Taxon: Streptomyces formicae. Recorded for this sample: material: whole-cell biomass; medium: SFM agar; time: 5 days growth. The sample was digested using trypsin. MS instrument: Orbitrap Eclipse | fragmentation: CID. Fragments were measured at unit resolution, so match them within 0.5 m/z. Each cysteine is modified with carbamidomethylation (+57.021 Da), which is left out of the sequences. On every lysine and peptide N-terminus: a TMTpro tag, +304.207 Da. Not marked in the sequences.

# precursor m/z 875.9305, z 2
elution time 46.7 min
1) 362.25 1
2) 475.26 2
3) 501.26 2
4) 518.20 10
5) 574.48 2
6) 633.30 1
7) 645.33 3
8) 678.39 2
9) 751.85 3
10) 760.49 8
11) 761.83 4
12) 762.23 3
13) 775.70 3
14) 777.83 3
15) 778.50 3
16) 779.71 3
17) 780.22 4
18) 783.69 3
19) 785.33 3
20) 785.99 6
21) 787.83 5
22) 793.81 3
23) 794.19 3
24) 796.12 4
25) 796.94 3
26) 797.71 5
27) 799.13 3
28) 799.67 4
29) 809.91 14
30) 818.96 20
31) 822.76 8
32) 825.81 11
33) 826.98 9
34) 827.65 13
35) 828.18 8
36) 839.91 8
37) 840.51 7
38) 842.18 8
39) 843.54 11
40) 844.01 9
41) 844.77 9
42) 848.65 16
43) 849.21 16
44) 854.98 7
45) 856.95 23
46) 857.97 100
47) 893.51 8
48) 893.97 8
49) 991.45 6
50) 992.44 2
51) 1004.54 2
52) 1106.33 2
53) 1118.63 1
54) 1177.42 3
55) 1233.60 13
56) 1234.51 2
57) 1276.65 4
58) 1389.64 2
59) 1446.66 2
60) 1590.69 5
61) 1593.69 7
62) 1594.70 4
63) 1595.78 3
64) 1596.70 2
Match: GLVADDENDQGASR (99%)
Mods: only the fixed ones; Molecular formula: C64[13C]7H116N20[15N]2O29; Calculated mass: 1749.8454 Da; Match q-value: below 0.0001; Residues whose order the peaks leave open: D6-E7, Q10-R14
Annotation: 1233.60 -> b9; 518.20 -> y5; 760.49 -> b5; 991.45 -> y9; 1276.65 -> y12; 1177.42 -> y11; 645.33 -> b4; 574.48 -> b3; 1234.51 -> b9 iso1; 475.26 -> b2; 1389.64 -> y13; 501.26 -> y5-NH3; 1004.54 -> b7; 992.44 -> y9 iso1; 1118.63 -> b8; 633.30 -> y6; 362.25 -> b1